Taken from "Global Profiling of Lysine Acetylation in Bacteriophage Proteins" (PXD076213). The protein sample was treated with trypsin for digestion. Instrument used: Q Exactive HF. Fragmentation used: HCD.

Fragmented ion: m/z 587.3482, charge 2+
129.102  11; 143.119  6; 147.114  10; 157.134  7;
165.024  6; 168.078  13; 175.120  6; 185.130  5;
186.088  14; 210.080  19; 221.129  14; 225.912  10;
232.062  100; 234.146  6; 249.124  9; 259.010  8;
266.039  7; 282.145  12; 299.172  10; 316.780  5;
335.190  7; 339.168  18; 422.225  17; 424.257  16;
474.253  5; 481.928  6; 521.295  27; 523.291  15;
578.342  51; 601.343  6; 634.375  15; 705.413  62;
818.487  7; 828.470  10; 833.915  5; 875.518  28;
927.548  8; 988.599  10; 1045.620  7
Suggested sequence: QGLGIAIVSTSK
Confidence: very strong
PTMs: none; Chemical formula: C51H92N14O17; Precursor mass error: +4.6 ppm; Share of listed intensity explained: 59%; Backbone bonds with an ion: 11 of 11; Measured neutral mass: 1172.682 Da
Peak annotations:
* 147.114 = y1
* 234.146 = y2
* 335.190 = y3
* 422.225 = y4
* 521.295 = y5
* 634.375 = y6
* 705.413 = y7
* 818.487 = y8
* 875.518 = y9
* 988.599 = y10
* 1045.620 = y11
* 186.088 = b2
* 299.172 = b3
* 129.102 = y1-H2O
* 168.078 = b2-H2O
* 282.145 = b3-NH3
* 339.168 = b4-NH3
* 523.291 = b6-NH3
* 578.342 = p-H2O^2+
* 157.134 = int IA-CO
* 185.130 = int IA